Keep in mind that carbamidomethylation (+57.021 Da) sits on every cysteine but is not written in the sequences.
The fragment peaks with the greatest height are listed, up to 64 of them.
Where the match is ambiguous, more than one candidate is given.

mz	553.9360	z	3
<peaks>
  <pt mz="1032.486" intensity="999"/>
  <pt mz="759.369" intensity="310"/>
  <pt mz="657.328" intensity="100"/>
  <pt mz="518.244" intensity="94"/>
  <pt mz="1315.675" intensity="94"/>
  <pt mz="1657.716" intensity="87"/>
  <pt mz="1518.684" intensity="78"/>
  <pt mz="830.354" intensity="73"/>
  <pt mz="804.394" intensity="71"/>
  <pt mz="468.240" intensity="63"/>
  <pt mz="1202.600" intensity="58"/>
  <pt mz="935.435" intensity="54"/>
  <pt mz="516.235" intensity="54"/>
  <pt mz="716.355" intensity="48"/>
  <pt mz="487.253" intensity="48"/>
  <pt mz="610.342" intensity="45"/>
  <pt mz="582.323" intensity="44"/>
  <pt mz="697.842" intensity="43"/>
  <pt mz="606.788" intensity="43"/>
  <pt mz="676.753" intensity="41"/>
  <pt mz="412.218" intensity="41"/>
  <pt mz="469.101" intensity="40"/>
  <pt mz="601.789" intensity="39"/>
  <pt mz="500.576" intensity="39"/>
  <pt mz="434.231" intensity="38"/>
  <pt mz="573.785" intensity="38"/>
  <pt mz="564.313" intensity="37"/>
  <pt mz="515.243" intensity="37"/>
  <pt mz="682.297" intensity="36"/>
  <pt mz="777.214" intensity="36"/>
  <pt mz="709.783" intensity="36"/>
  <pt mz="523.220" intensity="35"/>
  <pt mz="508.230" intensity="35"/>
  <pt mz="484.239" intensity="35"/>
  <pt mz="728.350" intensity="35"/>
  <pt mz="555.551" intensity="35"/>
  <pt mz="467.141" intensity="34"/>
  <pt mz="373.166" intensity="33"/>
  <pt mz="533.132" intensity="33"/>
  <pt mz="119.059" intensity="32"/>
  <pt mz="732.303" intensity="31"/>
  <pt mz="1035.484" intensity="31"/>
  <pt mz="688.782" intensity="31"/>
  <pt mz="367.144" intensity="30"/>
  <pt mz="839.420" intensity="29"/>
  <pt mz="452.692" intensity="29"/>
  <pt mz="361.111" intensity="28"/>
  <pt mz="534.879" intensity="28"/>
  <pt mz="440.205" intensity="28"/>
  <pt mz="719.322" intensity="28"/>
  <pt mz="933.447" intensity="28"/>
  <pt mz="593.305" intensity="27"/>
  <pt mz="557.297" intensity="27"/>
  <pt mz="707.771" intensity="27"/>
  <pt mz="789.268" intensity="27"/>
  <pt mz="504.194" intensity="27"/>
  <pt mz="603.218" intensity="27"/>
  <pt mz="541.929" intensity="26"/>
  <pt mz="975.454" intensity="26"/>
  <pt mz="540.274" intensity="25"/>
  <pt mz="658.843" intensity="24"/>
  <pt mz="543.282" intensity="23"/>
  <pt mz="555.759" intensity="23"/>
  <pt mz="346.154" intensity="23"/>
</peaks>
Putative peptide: AASDLGIPMFNTHTGK (0.99)
Chemical formula: C72H114N20O23S | Calculated mass: 1658.8086 Da | Mass error: -13.5 ppm | Share of listed intensity explained: 47% | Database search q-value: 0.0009 | Taxon: Periconia digitata | Specificity: one end was not made by the enzyme
Marked peaks:
508.230,y(9)-NH3++
515.243,b(6)
543.282,y(5)
657.328,y(6)
759.369,y(14)++
804.394,y(7)
935.435,y(8)
1032.486,y(9)
1202.600,y(11)
1315.675,y(12)

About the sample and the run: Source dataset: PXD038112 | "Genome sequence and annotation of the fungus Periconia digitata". Origin (species): Periconia digitata. Conditions of this sample: strain: Y3 (CNCM I-4278); material: mycelium. Cleavage enzyme: trypsin. Spectrometer: timsTOF Pro.